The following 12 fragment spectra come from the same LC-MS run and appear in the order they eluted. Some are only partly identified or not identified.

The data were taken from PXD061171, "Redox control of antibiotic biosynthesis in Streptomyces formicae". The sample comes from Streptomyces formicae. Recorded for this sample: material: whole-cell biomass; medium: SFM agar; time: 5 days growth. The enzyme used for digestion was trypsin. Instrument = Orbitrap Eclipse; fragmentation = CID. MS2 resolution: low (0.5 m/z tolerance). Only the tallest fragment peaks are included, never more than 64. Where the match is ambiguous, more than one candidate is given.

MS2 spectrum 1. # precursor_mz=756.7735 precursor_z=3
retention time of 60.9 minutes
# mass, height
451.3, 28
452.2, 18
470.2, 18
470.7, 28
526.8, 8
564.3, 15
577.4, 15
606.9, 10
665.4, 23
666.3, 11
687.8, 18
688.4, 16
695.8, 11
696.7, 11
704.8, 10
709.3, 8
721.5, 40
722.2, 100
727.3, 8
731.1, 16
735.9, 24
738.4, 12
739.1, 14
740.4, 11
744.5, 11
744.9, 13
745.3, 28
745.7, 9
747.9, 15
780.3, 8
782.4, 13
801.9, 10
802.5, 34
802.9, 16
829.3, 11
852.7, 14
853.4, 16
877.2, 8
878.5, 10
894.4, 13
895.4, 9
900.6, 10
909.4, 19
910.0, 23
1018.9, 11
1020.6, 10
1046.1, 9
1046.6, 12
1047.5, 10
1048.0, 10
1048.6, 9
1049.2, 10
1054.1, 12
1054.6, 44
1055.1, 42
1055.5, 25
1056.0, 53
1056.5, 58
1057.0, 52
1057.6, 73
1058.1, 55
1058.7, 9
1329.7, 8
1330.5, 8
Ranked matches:
#1 [+304.2071]-K[+304.2071]SDITGYNDTLK[+304.2071] at M+1 | fairly confident
#2 [+304.2071]-K[+304.2071]SDITGYN[+0.9840]DTLK[+304.2071] | doubtful
Deamidation and a 13C precursor both add about 1 Da.
Modifications: a TMTpro tag on the N-terminus, a TMTpro tag on K1 and a TMTpro tag on K12
Monoisotopic mass: 2266.2990 Da
Bonds covered: 9 of 11
Precursor neutral mass: 2267.299 Da (M+1 peak)
Order not fixed by the main ion series: K1-S2, D3-I4
Peak annotations (top candidate):
* 451.3 = y1
* 526.8 = b4(2+)
* 564.3 = y2
* 577.4 = b5(2+)
* 665.4 = y3
* 666.3 = y3 M+1
* 722.2 = y10(2+)
* 744.5 = b8(2+)
* 780.3 = y4
* 801.9 = b9(2+)
* 852.7 = b10(2+)
* 877.2 = y5-17
* 894.4 = y5
* 895.4 = y5 M+1
* 1057.6 = y6

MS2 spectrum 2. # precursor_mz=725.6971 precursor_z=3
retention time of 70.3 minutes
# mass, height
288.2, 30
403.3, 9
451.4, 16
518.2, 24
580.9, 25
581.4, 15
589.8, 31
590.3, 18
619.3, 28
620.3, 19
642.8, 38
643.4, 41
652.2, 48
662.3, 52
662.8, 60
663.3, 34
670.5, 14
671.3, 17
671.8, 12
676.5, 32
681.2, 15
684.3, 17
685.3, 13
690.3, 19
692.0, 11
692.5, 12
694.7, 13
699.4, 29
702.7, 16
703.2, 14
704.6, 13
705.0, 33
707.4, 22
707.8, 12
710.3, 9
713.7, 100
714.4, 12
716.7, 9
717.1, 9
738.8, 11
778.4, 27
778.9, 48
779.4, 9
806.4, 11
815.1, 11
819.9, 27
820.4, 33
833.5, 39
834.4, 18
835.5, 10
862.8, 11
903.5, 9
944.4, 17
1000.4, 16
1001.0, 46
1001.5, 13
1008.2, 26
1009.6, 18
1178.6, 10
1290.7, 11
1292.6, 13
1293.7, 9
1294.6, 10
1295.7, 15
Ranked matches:
#1 [+304.2071]-TDGAALDETYLTTDDIR at M+1 | leaning
Precursor neutral mass: 2174.069 Da (M+1 peak)
Peak annotations:
* 288.2 = y2
* 403.3 = y3
* 518.2 = y4
* 580.9 = b9-18(2+)
* 589.8 = b9(2+)
* 619.3 = y5
* 662.3 = b10-18(2+) or y11-18(2+)
* 671.3 = y11(2+) or b10(2+)
* 778.9 = b12(2+)
* 819.9 = b13-18(2+)
* 833.5 = y7 or b6
* 944.4 = b15(2+)
* 1001.0 = b16(2+)
* 1178.6 = b9

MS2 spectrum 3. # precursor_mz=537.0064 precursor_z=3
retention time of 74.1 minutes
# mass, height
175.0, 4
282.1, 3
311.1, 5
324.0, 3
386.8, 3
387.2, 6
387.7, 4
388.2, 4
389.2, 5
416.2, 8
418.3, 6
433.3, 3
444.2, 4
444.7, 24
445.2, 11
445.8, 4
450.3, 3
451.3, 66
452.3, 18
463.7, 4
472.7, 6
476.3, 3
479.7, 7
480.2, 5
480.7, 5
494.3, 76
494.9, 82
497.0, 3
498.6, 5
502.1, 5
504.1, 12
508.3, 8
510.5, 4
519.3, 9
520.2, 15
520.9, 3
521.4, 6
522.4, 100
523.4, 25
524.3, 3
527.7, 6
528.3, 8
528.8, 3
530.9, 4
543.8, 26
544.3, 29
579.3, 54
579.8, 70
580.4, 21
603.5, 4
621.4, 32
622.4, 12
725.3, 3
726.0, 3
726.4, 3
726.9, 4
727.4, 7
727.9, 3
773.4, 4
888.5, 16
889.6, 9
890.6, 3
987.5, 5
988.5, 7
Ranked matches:
#1 [+304.2071]-IGGAGLDVVAK[+304.2071] at M+1 | confident
Modifications: a TMTpro tag on the N-terminus and a TMTpro tag on K11
Monoisotopic mass: 1606.9903 Da
Bonds covered: 5 of 10
Precursor neutral mass: 1607.997 Da (M+1 peak)
Order not fixed by the main ion series: I1-L6
Peak annotations:
* 433.3 = y1-18
* 444.7 = b7(2+)
* 451.3 = y1
* 452.3 = y1 M+1
* 494.3 = b8(2+)
* 522.4 = y2
* 523.4 = y2 M+1
* 544.3 = b9(2+)
* 579.8 = b10(2+)
* 621.4 = y3
* 622.4 = y3 M+1
* 773.4 = b6
* 888.5 = b7
* 889.6 = b7 M+1

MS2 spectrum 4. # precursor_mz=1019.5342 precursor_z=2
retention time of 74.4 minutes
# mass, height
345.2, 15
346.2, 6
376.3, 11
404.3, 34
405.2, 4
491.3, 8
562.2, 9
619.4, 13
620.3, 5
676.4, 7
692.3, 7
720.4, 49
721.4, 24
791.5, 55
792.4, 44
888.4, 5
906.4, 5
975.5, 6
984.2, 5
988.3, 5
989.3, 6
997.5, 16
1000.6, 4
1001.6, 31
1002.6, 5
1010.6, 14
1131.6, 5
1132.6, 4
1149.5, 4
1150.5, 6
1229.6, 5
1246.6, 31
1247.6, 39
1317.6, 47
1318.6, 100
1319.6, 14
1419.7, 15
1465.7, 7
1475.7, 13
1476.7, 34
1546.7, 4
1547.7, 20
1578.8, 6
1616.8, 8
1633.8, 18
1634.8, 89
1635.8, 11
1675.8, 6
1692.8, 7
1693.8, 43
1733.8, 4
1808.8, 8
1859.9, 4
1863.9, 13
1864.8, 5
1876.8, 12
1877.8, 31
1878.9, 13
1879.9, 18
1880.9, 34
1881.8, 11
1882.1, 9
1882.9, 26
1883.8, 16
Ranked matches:
#1 [+304.2071]-VSAGTPAEN[+0.9840]DAFLDAVR | tentative
#2 [+304.2071]-VSAGTPAENDAFLDAVR at M+1 | tentative
Deamidation and a 13C precursor both add about 1 Da.
Precursor neutral mass: 2037.054 Da
Peak annotations (top candidate):
* 345.2 = y3
* 376.3 = a1
* 404.3 = b1
* 405.2 = b1 M+1
* 491.3 = b2
* 562.2 = b3
* 619.4 = b4
* 620.3 = b4 M+1
* 692.3 = a5
* 720.4 = y6 or b5
* 791.5 = y7
* 906.4 = y8
* 1000.6 = b8-17
* 1010.6 = prec-18(2+)
* 1150.5 = y10
* 1229.6 = b10-18
* 1247.6 = b10
* 1318.6 = y12
* 1319.6 = y12 M+1
* 1419.7 = y13
* 1465.7 = b12
* 1476.7 = y14
* 1547.7 = y15
* 1578.8 = b13
* 1616.8 = y16-18
* 1634.8 = y16
* 1635.8 = y16 M+1
* 1675.8 = b14-18
* 1693.8 = b14
* 1863.9 = b16
* 1864.8 = b16 M+1

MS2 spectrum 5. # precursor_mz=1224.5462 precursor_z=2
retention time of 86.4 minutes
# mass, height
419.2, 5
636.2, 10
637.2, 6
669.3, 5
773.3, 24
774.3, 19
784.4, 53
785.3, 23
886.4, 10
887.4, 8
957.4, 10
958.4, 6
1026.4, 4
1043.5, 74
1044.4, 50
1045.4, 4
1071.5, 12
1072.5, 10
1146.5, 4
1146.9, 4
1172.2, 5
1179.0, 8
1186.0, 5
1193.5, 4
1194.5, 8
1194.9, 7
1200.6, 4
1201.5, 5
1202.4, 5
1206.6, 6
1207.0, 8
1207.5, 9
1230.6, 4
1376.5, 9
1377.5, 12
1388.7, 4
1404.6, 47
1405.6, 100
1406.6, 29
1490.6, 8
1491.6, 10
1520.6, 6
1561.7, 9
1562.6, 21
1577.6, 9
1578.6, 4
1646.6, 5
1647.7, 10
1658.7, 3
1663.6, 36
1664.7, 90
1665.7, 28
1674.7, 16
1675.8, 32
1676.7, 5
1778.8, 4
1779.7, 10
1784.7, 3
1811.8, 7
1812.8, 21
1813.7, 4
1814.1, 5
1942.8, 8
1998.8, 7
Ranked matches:
#1 [+304.2071]-NSYDSGDWFN[+0.9840]ALHWDC[+57.0215]R | fairly confident
#2 [+304.2071]-NSYDSGDWFNALHWDC[+57.0215]R at M+1 | doubtful
Deamidation and a 13C precursor both add about 1 Da.
Modifications: a TMTpro tag on the N-terminus, deamidation on N10 and carbamidomethylation on C16
Monoisotopic mass: 2447.0561 Da
Bonds covered: 13 of 16
Precursor neutral mass: 2447.078 Da
Order not fixed by the main ion series: W8-F9, D15-R17
Peak annotations (top candidate):
* 419.2 = b1
* 636.2 = y4
* 669.3 = b3
* 773.3 = y5
* 784.4 = b4
* 785.3 = b4 M+1
* 886.4 = y6
* 957.4 = y7
* 958.4 = y7 M+1
* 1026.4 = b7-17
* 1043.5 = b7
* 1044.4 = b7 M+1
* 1202.4 = y9-17
* 1376.5 = b9
* 1388.7 = y10-17
* 1405.6 = y10
* 1406.6 = y10 M+1
* 1491.6 = b10
* 1520.6 = y11
* 1562.6 = b11
* 1577.6 = y12
* 1578.6 = y12 M+1
* 1646.6 = y13-18
* 1647.7 = y13-17
* 1658.7 = b12-17
* 1664.7 = y13
* 1665.7 = y13 M+1
* 1675.8 = b12
* 1676.7 = b12 M+1
* 1779.7 = y14
* 1812.8 = b13
* 1813.7 = b13 M+1
* 1942.8 = y15
* 1998.8 = b14

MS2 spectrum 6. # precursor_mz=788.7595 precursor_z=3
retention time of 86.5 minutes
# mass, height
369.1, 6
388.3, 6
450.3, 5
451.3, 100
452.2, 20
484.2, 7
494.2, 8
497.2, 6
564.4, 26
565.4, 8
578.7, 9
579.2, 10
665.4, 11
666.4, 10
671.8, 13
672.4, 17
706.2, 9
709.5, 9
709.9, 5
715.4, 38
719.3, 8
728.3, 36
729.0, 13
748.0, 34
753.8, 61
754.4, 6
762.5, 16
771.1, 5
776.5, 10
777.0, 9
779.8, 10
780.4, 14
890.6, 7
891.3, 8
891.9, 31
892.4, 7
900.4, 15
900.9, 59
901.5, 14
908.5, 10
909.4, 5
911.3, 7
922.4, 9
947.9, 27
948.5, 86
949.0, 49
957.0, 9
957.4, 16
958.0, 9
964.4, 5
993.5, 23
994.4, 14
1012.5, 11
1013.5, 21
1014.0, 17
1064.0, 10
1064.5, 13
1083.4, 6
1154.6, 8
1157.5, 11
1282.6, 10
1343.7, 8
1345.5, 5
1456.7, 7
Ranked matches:
#1 [+304.2071]-DEPYLAYGELQDTLK[+304.2071] at M+1 | confident
Modifications: a TMTpro tag on the N-terminus and a TMTpro tag on K15
Monoisotopic mass: 2362.2553 Da
Bonds covered: 9 of 14
Precursor neutral mass: 2363.257 Da (M+1 peak)
Order not fixed by the main ion series: D1-L5, G8-E9
Peak annotations:
* 451.3 = y1
* 452.2 = y1 M+1
* 497.2 = b6(2+)
* 564.4 = y2
* 565.4 = y2 M+1
* 579.2 = b7(2+)
* 665.4 = y3
* 671.8 = b9(2+)
* 728.3 = b10(2+)
* 762.5 = y4-18
* 780.4 = y4
* 890.6 = y5-18
* 900.9 = b13(2+)
* 908.5 = y5
* 909.4 = y5 M+1
* 922.4 = b5
* 947.9 = b14-18(2+)
* 957.4 = b14(2+)
* 993.5 = b6
* 994.4 = b6 M+1

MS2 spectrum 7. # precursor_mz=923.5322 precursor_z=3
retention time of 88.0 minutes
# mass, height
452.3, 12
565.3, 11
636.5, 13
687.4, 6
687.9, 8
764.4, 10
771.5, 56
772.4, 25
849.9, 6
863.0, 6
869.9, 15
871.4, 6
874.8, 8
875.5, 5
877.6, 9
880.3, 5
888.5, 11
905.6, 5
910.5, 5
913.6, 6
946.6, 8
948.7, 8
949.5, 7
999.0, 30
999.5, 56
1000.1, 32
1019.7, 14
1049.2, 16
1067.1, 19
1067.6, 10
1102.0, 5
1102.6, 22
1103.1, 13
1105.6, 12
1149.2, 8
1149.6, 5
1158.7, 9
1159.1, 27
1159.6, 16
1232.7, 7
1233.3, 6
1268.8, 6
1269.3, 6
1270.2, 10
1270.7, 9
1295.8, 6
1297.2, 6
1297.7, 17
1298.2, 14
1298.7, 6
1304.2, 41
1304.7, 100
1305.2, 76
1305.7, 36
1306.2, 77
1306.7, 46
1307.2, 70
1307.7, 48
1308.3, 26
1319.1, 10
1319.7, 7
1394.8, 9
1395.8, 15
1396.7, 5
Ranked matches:
#1 [+304.2071]-FLAGALAAPTRPVAQIDVISPAER at M+1 | fairly confident
#2 [+304.2071]-FLAGALAAPTRPVAQ[+0.9840]IDVISPAER | doubtful
Deamidation and a 13C precursor both add about 1 Da.
Modifications: a TMTpro tag on the N-terminus
Monoisotopic mass: 2766.5717 Da
Bonds covered: 14 of 23
Precursor neutral mass: 2767.575 Da (M+1 peak)
Order not fixed by the main ion series: G4-A5, P9-R11, V13-Q15, I16-D17, V18-I19, S20-A22
Peak annotations (top candidate):
* 452.3 = b1
* 565.3 = b2
* 636.5 = b3
* 687.4 = b11(2+)
* 764.4 = b5
* 771.5 = y7
* 772.4 = y7 M+1
* 877.6 = b6
* 910.5 = y17(2+)
* 948.7 = b7
* 999.0 = b17(2+)
* 999.5 = y9
* 1019.7 = b8
* 1067.1 = y21(2+)
* 1102.0 = y22(2+)
* 1105.6 = b19(2+)
* 1159.1 = y23(2+)
* 1232.7 = b22(2+)
* 1297.2 = b23(2+)
* 1297.7 = y12
* 1394.8 = y13

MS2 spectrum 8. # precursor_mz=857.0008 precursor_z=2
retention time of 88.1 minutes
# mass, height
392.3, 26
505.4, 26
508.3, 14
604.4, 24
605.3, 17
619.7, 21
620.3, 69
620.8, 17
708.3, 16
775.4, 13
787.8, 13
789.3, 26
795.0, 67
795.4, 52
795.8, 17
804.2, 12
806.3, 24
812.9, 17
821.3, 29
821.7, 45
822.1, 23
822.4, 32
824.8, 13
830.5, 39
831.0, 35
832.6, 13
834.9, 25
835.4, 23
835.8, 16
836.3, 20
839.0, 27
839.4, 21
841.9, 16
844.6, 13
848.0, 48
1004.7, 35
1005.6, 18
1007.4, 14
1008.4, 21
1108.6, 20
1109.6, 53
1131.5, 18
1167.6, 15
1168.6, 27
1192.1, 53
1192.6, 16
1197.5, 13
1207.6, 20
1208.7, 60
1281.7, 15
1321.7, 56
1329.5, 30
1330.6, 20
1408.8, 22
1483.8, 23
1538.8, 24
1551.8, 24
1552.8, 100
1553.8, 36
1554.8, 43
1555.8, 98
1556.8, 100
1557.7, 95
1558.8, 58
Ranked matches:
#1 [+304.2071]-SIVTSVLYLQER at M+1 | fairly confident
Modifications: a TMTpro tag on the N-terminus
Monoisotopic mass: 1710.9841 Da
Bonds covered: 8 of 11
Precursor neutral mass: 1711.987 Da (M+1 peak)
Order not fixed by the main ion series: S5-V6, L9-Q10, E11-R12
Peak annotations:
* 392.3 = b1
* 505.4 = b2
* 604.4 = b3
* 708.3 = y5
* 821.7 = y6
* 1004.7 = b7
* 1005.6 = b7 M+1
* 1007.4 = y8
* 1108.6 = y9
* 1167.6 = b8
* 1207.6 = y10
* 1408.8 = b10

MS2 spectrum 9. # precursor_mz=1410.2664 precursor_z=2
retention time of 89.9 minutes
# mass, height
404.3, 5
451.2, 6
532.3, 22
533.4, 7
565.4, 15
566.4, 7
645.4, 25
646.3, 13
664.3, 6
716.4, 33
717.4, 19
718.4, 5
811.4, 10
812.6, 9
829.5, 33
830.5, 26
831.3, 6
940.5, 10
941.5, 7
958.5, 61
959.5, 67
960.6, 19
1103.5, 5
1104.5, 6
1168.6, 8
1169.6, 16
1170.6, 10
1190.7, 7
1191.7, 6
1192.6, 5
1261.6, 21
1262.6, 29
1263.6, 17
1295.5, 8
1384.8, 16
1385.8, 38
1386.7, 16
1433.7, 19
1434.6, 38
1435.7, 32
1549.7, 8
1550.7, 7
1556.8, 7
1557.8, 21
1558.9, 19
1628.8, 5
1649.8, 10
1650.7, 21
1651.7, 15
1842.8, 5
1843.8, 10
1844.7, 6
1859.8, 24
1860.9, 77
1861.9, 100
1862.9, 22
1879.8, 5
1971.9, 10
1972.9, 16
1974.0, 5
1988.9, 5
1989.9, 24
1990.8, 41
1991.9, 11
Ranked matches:
#1 [+304.2071]-VQIAIEPITDGDASYEFVNK[+304.2071] at M+2 | confident
Modifications: a TMTpro tag on the N-terminus and a TMTpro tag on K20
Monoisotopic mass: 2816.5093 Da
Bonds covered: 16 of 19
Precursor neutral mass: 2818.518 Da (M+2 peak)
Order not fixed by the main ion series: P7-I8, T9-D10, G11-D12
Peak annotations:
* 404.3 = b1
* 451.2 = y1
* 532.3 = b2
* 533.4 = b2 M+1
* 565.4 = y2
* 566.4 = y2 M+1
* 645.4 = b3
* 646.3 = b3 M+1
* 664.3 = y3
* 716.4 = b4
* 811.4 = y4
* 829.5 = b5
* 940.5 = y5
* 958.5 = b6
* 1103.5 = y6
* 1168.6 = b8
* 1190.7 = y7
* 1191.7 = y7 M+1
* 1261.6 = y8
* 1384.8 = b10
* 1433.7 = y10
* 1556.8 = b12
* 1649.8 = y12
* 1842.8 = y14-17
* 1859.8 = y14
* 1860.9 = b15-17
* 1861.9 = b15-17 M+1
* 1971.9 = y15-17
* 1989.9 = b16-17

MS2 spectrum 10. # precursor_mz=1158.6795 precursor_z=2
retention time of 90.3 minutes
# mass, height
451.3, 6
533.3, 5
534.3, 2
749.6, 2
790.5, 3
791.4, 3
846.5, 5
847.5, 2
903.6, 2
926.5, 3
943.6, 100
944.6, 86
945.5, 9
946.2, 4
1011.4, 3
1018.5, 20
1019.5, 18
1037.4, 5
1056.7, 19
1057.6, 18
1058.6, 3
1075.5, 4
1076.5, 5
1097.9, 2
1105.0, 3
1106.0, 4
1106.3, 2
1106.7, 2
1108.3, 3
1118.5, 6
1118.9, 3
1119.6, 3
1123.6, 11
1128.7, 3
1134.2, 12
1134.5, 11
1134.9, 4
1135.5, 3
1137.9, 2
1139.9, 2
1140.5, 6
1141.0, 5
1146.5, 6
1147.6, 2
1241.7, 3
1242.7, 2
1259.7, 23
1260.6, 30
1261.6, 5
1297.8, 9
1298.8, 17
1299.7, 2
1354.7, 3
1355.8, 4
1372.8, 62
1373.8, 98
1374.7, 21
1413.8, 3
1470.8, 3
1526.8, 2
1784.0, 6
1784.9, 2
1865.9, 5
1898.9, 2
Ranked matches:
#1 [+304.2071]-LDAGELDGAILPPN[+0.9840]LAK[+304.2071] | tentative
#2 [+304.2071]-LDAGELDGAILPPNLAK[+304.2071] at M+1 | doubtful
Deamidation and a 13C precursor both add about 1 Da.
Precursor neutral mass: 2315.344 Da
Peak annotations (top candidate):
* 451.3 = y1
* 533.3 = b2
* 534.3 = b2 M+1
* 790.5 = b5
* 847.5 = y5
* 903.6 = b6
* 926.5 = y6-18
* 1018.5 = b7
* 1057.6 = y7
* 1058.6 = y7 M+1
* 1075.5 = b8
* 1128.7 = b9-18
* 1146.5 = b9
* 1147.6 = b9 M+1
* 1259.7 = b10
* 1298.8 = y10
* 1299.7 = y10 M+1
* 1354.7 = b11-18
* 1372.8 = b11
* 1413.8 = y11
* 1526.8 = y12
* 1784.0 = y15
* 1784.9 = y15 M+1
* 1865.9 = b16
* 1898.9 = y16

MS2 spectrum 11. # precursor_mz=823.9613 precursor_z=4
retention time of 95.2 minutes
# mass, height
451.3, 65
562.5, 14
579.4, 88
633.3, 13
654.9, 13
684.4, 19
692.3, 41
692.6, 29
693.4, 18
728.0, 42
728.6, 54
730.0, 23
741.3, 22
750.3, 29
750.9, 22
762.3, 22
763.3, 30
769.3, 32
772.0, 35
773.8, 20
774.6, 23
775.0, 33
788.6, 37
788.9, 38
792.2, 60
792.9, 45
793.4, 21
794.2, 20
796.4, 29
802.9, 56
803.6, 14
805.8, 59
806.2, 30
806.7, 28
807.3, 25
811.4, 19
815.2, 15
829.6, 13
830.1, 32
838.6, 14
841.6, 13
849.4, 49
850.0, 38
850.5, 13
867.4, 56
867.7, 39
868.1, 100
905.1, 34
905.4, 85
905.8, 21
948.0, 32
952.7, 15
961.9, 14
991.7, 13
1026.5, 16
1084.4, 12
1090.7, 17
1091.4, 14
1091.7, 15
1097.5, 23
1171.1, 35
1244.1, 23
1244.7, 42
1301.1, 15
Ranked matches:
#1 [+304.2071]-IDLDDK[+304.2071]QFNPQQMSAFILQK[+304.2071] at M+1 | fairly confident
Modifications: a TMTpro tag on the N-terminus, a TMTpro tag on K6 and a TMTpro tag on K20
Monoisotopic mass: 3290.8155 Da
Bonds covered: 10 of 19
Precursor neutral mass: 3291.816 Da (M+1 peak)
Order not fixed by the main ion series: I1-D5, Q7-N9, P10-Q11, M13-A15
Peak annotations:
* 451.3 = y1
* 579.4 = y2
* 654.9 = b6(2+)
* 692.3 = y3
* 805.8 = y4
* 806.2 = y15(3+)
* 849.4 = b9(2+)
* 952.7 = y5
* 961.9 = b11(2+)
* 1026.5 = b12(2+)
* 1171.1 = b15(2+)
* 1244.1 = b16(2+)
* 1301.1 = b17(2+)

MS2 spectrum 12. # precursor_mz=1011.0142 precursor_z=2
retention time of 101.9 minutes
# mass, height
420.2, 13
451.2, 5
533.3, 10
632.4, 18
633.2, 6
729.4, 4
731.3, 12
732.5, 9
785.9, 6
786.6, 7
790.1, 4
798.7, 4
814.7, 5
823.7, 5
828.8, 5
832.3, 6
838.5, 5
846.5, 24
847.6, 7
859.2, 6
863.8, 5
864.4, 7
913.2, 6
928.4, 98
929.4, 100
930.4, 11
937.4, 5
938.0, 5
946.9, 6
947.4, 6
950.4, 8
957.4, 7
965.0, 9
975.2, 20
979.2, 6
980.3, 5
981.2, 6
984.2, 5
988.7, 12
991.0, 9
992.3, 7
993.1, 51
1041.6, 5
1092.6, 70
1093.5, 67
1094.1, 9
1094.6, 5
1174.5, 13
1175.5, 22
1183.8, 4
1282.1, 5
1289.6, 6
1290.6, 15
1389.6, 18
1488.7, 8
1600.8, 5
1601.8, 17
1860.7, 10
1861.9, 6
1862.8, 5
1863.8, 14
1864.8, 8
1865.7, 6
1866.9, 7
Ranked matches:
#1 [+304.2071]-DLVVDMDPFFQAYR at M+1 | tentative
#2 [+304.2071]-DLVVDMDPFFQ[+0.9840]AYR | doubtful
Deamidation and a 13C precursor both add about 1 Da.
Precursor neutral mass: 2020.014 Da (M+1 peak)
Peak annotations (top candidate):
* 420.2 = b1
* 533.3 = b2
* 632.4 = b3
* 633.2 = b3 M+1
* 731.3 = b4
* 846.5 = b5
* 847.6 = b5 M+1
* 928.4 = y7
* 1092.6 = b7
* 1174.5 = y9
* 1289.6 = y10
* 1600.8 = y13